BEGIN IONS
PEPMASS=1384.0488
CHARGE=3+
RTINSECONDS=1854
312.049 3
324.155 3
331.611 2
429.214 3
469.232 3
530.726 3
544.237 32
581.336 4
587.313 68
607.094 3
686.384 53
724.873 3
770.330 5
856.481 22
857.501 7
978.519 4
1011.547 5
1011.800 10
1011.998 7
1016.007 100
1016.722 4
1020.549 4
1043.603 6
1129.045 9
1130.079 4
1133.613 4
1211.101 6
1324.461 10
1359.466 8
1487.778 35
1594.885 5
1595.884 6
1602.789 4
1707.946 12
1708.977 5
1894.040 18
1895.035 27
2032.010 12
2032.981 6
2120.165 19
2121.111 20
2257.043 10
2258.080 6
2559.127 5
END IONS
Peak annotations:
y5	587.313
y6	686.384
y8	856.481
y13	1487.778
y14	1602.789
y18^2+	1016.007
y20^2+	1129.045
y37^2+	2032.010
b15	1594.885
b16	1707.946
b18	1894.040
b20	2120.165
b6-NH3	581.336
int PEP	324.155
int PPAY	429.214
int PEEL	469.232
int PPAYD	544.237
b15 isotope	1595.884
b18 isotope	1895.035
Rank 1: SIVANLNTTKPDQLVLADPEPPAYDPEELYGIVPTDVR
Probability correct: 0.90
Next best: none in contention
Theoretical neutral mass: 4149.1158 Da
Precursor mass error: +2.1 ppm
Bonds covered: 10 of 37
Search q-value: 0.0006
Protein match: Methylcrotonyl-CoA carboxylase carboxyl transferase subunit (CCNA_02252, A0A0H3CBL1)
Residues: 261-298
Neutral mass: 4149.125 Da
Residues whose order the peaks leave open: I2-V15, A17-D18, P19-E20, P21-Y24, P26-Y30, G31-I32, P34-R38

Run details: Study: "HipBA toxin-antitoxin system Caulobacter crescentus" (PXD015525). The analysed material came from Caulobacter vibrioides NA1000. The sample: strain: NA1000; material: cells; genotype: wild type; time: exponential phase; medium: PYE; extract: SCX fraction, IMAC phosphopeptide enrichment. The enzyme used for digestion was trypsin. Run on Q Exactive, fragmented with HCD.